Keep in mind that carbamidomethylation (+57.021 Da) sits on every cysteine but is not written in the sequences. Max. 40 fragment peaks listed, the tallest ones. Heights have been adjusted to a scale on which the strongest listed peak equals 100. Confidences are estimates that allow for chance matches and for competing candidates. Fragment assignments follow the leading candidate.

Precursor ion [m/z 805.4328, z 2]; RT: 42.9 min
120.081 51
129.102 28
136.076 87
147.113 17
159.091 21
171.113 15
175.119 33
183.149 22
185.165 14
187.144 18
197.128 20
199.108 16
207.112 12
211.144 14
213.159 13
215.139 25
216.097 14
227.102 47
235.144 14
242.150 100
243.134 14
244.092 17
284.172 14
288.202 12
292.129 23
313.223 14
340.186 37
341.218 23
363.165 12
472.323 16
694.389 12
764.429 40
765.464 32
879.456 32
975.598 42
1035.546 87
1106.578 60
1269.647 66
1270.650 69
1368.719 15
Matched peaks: immonium Y (136.076); y1 (175.119); int(IV-28) (185.165); int(IV) (213.159); b3 (242.150); y2 (288.202); int(YAG) (292.129); a4 (313.223); b4 (341.218); y4 (472.323); y6 (764.429); y7 (879.456); y9 (1035.546); y10 (1106.578); y11 (1269.647); y11 iso1 (1270.650); y12 (1368.719)
Rank 1: GAIVYAGVDYEAILR [99%]
PTMs: none
Cleavages seen: 9 of 14
Taxon: Coprothermobacter proteolyticus
Order taken from the database: G1-I3, G7-V8, Y10-E11, A12-I13

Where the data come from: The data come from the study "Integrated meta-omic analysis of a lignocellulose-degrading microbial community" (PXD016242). Proteins were cut into peptides with trypsin. Setup: Q Exactive, HCD.